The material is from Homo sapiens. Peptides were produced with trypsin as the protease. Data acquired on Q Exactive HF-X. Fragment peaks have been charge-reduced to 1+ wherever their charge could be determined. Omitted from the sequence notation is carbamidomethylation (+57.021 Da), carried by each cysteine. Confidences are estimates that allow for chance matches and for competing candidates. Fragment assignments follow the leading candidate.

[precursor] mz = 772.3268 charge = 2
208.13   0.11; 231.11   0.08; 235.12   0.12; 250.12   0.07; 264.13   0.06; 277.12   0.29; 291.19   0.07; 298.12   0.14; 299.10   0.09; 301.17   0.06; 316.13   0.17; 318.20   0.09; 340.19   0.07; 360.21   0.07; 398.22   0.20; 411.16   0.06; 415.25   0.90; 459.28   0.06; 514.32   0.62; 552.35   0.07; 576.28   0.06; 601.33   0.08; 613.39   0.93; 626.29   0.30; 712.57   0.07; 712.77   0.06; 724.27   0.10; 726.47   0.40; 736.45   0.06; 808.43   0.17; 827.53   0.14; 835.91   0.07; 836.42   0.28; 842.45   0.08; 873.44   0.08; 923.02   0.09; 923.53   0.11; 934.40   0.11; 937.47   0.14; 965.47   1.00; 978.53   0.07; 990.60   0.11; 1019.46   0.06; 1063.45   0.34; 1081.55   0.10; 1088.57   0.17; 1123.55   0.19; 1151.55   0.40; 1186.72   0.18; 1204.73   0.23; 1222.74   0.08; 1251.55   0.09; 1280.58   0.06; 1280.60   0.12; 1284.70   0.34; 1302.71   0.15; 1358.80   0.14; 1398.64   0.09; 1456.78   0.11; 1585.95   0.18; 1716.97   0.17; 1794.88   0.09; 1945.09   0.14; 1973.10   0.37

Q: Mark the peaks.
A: 724.27 b6; 411.16 b7^2 +P; 934.40 b8 +I; 1063.45 b9 +E; 277.12 y2-H2O; 626.29 b6-H3PO4; 836.42 b8-H3PO4; 965.47 b9-H3PO4; 1151.55 b10-H3PO4; 576.28 b10-H3PO4^2; 1280.60 b11-H3PO4; 340.19 int. EPI

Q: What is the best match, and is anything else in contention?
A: AAS[Phospho]REEPIEWEF
Reliability: very strong

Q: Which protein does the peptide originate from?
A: Homeobox protein cut-like 1 (CUX1, P39880), residues 1494 to 1505.

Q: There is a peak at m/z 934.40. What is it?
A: m/z 934.40 corresponds to b8, i.e. the first 8 residues (AASREEPI), charge 1+.

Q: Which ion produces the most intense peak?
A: It is b9-H3PO4 at m/z 965.47: the first 9 residues (AASREEPIE), charge 1+ after loss of phosphoric acid.